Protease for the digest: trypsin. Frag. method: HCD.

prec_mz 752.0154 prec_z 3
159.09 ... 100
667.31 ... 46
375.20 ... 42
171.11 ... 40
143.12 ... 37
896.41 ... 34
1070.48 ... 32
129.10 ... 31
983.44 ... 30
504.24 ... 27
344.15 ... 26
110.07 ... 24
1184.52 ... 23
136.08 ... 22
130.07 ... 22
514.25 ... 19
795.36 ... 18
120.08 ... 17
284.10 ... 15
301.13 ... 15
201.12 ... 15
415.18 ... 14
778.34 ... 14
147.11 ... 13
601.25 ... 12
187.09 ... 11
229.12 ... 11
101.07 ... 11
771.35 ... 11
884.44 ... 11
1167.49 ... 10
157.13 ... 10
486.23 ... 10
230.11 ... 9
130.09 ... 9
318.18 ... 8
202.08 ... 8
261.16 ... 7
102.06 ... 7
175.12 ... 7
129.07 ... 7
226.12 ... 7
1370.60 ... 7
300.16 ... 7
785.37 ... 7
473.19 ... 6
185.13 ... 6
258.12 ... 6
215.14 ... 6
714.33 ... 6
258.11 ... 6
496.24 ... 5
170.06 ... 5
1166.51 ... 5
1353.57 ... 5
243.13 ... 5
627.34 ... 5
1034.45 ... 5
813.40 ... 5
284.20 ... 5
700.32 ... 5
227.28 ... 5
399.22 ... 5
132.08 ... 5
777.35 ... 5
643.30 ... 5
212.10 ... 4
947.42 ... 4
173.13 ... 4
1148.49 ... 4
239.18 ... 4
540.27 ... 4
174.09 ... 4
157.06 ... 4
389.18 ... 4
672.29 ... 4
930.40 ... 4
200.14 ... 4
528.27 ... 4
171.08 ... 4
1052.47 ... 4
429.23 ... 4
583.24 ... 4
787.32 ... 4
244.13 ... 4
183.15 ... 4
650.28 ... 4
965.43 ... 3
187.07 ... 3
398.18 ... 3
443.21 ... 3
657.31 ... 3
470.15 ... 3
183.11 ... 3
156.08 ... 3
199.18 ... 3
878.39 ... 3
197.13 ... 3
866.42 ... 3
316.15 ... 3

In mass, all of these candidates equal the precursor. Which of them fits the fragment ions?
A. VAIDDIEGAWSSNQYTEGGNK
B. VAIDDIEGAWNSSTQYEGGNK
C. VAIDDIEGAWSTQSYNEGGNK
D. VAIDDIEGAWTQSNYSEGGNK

Selected: B, VAIDDIEGAWNSSTQYEGGNK.

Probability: 0.99
Fragment ions: 101.07 Imm-Q | 102.06 Imm-E | 129.07 internal-GA | 129.10 y1-H2O | 130.09 y1-NH3 | 136.08 Imm-Y | 143.12 a2 | 147.11 y1 | 157.13 internal-AI-CO | 159.09 Imm-W | 171.11 b2 | 174.09 internal-NS-CO | 185.13 internal-AI | 187.07 internal-EG | 201.12 internal-ID-CO | 202.08 internal-NS | 212.10 internal-TQ-H2O | 215.14 internal-IE-CO | 229.12 internal-ID | 230.11 internal-TQ | 243.13 internal-IE | 244.13 y2-NH3 | 258.11 internal-EGA | 258.12 internal-AW | 261.16 y2 | 284.20 b3 | 300.16 internal-AID | 301.13 internal-WN | 318.18 y3 | 344.15 internal-IDD | 375.20 y4 | 389.18 y7-H2O 2+ | 398.18 y7 2+ | 399.22 b4 | 415.18 internal-AIDD | 473.19 internal-DDIE | 486.23 y5-H2O | 496.24 b5-H2O | 504.24 y5 | 514.25 b5 | 627.34 b6 | 650.28 y6-NH3 | 667.31 y6 | 777.35 y7-H2O | 778.34 y7-NH3 | 795.36 y7 | 813.40 b8 | 866.42 b9-H2O | 878.39 y8-H2O | 884.44 b9 | 896.41 y8 | 965.43 y9-H2O | 983.44 y9 | 1052.47 y10-H2O | 1070.48 y10 | 1166.51 y11-H2O | 1167.49 y11-NH3 | 1184.52 y11 | 1353.57 y12-NH3 | 1370.60 y12